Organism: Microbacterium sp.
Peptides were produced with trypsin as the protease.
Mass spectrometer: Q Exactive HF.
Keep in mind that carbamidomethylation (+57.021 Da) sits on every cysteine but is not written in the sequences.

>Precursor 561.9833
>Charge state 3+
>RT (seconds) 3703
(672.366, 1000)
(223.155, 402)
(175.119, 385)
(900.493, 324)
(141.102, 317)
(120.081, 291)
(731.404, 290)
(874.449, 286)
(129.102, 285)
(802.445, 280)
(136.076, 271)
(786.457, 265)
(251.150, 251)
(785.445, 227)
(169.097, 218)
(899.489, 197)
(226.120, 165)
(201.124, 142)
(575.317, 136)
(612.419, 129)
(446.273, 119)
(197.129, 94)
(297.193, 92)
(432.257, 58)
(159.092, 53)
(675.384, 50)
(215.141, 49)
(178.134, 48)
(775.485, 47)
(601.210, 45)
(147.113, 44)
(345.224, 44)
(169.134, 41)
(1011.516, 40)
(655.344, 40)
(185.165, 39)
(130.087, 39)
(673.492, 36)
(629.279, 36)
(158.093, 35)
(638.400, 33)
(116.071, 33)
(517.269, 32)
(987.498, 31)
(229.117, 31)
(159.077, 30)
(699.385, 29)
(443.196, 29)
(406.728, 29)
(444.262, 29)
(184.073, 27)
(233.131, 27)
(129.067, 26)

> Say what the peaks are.
158.093 is y1-NH3 | 175.119 is y1 | 226.120 is int(PAG) | 345.224 is y3 | 444.262 is b4 | 446.273 is y4 | 575.317 is y5 | 655.344 is b6-NH3 | 672.366 is b6 | 731.404 is y7 | 785.445 is b7 | 802.445 is y8 | 899.489 is y9

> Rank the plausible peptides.
RTVSLDIPAGVETGLR (99%)

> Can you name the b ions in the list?
b4, b6 and b7.

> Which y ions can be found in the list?
y1, y3, y4, y5, y7, y8 and y9.

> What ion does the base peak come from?
m/z 672.366, ion b6, the first 6 residues (RTVSLD), charge 1+.